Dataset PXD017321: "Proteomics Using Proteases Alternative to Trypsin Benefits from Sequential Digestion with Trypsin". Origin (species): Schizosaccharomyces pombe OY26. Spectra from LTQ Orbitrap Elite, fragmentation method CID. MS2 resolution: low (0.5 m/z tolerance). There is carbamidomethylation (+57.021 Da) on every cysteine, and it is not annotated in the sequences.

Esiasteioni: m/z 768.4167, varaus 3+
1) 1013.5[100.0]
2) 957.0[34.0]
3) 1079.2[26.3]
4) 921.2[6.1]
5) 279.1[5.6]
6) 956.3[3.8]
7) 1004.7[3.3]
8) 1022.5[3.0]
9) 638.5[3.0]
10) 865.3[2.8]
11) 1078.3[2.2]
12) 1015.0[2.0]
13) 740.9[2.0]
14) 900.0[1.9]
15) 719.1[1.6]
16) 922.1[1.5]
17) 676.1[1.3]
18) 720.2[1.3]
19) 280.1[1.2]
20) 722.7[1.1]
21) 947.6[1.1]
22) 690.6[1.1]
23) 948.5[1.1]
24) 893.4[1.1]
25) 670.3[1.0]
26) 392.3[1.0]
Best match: KVKGPVIGIDLGTTTSCLAIME
Confidence: fairly high
Elemental formula: C100H175N25O32S2
Explained intensity: 69%
Cleavages seen: 3 of 21
Protein match: Iron-sulfur cluster biogenesis chaperone, mitochondrial (ssc1, P22774)
Residues: 47-68
Order not fixed by the main ion series: K1-L18, M21-E22
Peak assignments: 1013.5 (b20^2) | 957.0 (b19^2) | 921.2 (b18^2) | 279.1 (y2)